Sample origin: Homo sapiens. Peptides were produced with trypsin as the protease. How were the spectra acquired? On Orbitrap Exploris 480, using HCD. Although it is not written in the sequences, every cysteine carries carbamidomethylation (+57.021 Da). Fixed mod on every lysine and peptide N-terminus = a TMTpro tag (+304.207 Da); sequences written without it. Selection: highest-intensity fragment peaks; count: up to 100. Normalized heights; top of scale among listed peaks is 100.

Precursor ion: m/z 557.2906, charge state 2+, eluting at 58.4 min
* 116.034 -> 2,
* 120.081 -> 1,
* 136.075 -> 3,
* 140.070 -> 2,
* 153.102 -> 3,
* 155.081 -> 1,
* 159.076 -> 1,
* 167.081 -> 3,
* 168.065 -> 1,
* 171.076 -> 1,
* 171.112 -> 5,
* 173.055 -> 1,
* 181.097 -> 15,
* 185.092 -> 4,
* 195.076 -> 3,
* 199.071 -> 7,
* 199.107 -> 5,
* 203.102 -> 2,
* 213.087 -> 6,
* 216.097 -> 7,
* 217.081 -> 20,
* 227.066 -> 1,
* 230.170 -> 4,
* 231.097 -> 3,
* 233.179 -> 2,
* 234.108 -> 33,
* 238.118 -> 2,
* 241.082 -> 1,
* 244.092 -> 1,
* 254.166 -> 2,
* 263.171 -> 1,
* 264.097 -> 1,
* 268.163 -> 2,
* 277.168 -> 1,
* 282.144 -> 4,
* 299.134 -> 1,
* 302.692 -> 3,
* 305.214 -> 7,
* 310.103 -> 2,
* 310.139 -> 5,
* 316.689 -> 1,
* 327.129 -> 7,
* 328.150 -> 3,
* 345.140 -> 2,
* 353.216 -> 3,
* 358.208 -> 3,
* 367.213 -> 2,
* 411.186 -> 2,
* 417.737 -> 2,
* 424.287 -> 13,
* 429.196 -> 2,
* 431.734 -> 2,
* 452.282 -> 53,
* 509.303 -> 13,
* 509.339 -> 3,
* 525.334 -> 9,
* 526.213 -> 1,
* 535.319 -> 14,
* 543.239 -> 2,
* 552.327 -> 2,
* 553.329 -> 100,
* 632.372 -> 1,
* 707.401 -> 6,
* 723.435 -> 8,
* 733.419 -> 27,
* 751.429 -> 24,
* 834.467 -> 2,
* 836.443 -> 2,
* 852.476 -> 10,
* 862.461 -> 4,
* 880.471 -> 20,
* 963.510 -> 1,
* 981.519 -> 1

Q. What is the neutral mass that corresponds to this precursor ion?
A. It is 1112.567 Da, since (m/z − 1.00728) × 2 gives that value.

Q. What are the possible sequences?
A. FTPTETN
Conf.: near certain

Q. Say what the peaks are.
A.
m/z 116.03: y1-NH3
m/z 120.08: immonium F
m/z 171.11: internal TP-CO
m/z 181.10: internal TP-H2O
m/z 199.11: internal TP
m/z 203.10: internal TE-CO
m/z 213.09: internal TE-H2O
m/z 216.10: y2-H2O
m/z 217.08: y2-NH3
m/z 231.10: internal TE
m/z 234.11: y2
m/z 305.21: intact tag
m/z 310.14: internal PTE-H2O
m/z 328.15: internal PTE
m/z 345.14: y3-H2O
m/z 424.29: a1
m/z 429.20: internal TPTE
m/z 452.28: b1
m/z 525.33: a2
m/z 535.32: b2-H2O
m/z 543.24: y5-H2O
m/z 553.33: b2
m/z 632.37: b3-H2O
m/z 723.44: a4
m/z 733.42: b4-H2O
m/z 751.43: b4
m/z 852.48: a5
m/z 862.46: b5-H2O
m/z 880.47: b5
m/z 963.51: b6-H2O
m/z 981.52: b6

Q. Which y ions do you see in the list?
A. y2.

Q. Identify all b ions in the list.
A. b1, b2, b4, b5 and b6.

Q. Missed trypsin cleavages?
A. The peptide contains none.